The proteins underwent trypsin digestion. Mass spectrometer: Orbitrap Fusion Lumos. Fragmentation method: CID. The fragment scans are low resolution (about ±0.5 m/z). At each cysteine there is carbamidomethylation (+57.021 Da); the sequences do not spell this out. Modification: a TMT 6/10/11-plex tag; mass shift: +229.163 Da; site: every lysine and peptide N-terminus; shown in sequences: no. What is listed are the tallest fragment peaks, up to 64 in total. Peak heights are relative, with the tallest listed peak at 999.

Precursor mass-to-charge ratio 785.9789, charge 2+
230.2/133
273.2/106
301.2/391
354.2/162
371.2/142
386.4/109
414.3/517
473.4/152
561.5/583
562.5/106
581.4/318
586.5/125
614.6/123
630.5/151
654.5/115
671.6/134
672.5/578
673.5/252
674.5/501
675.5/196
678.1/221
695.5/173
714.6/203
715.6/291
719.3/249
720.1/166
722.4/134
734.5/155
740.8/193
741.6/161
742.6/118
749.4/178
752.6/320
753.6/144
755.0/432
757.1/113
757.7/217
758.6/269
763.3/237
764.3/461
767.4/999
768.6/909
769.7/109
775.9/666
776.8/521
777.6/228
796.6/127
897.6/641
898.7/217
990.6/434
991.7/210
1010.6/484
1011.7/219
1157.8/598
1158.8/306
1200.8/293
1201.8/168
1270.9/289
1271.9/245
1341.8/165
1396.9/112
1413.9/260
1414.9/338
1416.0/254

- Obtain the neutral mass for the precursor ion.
  Taking the proton mass 1.00728 off the m/z and then multiplying by 2 gives 1569.943 Da.

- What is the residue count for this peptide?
  12 residues.

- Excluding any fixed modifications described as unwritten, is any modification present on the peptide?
  Negative.

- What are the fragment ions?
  [(371.2, "y_3 +PVR"), (581.4, "y_5 +PI"), (695.5, "y_6 +N"), (796.6, "y_7 +T"), (897.6, "y_8 +T"), (1010.6, "y_9 +L"), (1157.8, "y_10 +F"), (1270.9, "y_11 +L"), (301.2, "b_1 +A"), (414.3, "b_2 +L"), (561.5, "b_3 +F"), (674.5, "b_4 +L"), (990.6, "b_7 +TTN"), (1200.8, "b_9 +PI"), (1396.9, "b_11 +PV"), (354.2, "y_3-17"), (273.2, "a_1"), (386.4, "a_2"), (562.5, "b_3 13C"), (675.5, "b_4 13C"), (898.7, "y_8 13C"), (991.7, "b_7 13C"), (1011.7, "y_9 13C"), (1158.8, "y_10 13C"), (1201.8, "b_9 13C"), (1271.9, "y_11 13C")]

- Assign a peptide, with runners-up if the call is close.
  ALFLTTNPIPVR
Match confidence: near certain, 99%

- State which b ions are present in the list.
  b1, b2, b3, b4, b7, b9 and b11.

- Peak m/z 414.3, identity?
  The signal at m/z 414.3 corresponds to b_2, namely the first 2 residues (AL), charge 1+.

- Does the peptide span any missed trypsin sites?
  No site was missed.

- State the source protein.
  4-hydroxy-tetrahydrodipicolinate synthase (dapA, Q31M42), residues 248 to 259.